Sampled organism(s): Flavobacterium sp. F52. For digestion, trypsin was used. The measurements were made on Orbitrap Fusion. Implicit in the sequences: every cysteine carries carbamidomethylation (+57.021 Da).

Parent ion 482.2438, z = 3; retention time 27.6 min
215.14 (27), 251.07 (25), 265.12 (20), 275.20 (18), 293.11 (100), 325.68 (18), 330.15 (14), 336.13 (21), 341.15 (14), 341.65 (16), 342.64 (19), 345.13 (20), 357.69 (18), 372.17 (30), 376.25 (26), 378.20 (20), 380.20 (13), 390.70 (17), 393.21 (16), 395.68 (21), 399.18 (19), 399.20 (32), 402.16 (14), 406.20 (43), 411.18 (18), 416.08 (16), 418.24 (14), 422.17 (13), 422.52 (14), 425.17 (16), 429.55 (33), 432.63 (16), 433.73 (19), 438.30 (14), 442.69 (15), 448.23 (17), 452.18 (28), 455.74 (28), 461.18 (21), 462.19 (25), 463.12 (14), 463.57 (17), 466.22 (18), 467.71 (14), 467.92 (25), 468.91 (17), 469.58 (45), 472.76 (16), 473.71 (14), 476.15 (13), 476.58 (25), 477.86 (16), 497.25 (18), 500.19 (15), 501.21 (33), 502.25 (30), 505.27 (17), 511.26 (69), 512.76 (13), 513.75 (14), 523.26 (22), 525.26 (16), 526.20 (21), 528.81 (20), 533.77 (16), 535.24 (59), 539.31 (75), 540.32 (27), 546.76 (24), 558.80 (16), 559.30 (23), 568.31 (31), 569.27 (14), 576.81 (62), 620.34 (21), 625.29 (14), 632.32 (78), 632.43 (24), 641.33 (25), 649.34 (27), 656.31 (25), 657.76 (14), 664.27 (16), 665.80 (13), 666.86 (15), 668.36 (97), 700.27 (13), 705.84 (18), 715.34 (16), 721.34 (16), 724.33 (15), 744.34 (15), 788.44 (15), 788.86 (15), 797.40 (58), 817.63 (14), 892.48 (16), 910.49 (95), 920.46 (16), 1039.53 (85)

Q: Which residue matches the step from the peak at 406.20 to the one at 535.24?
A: The observed gap, 129.04, agrees with the residue mass of glutamate (E), 129.04.

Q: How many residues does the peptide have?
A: 11 residues in total.

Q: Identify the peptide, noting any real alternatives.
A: {"YEIELEEYTKK": "high"}

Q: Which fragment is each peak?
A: 275.20 y(2) +KK; 376.25 y(3) +T; 539.31 y(4) +Y; 668.36 y(5) +E; 797.40 y(6) +E; 399.20 y(6)^2; 910.49 y(7) +L; 455.74 y(7)^2; 1039.53 y(8) +E; 576.81 y(9)^2 +I; 641.33 y(10)^2 +E; 293.11 b(2) +YE; 406.20 b(3) +I; 535.24 b(4) +E; 325.68 y(5)-H2O^2; 892.48 y(7)-H2O; 511.26 y(8)-H2O^2; 632.32 y(10)-H2O^2; 265.12 a(2); 378.20 a(3); 372.17 internal-EIE

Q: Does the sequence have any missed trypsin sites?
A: 1: after K10.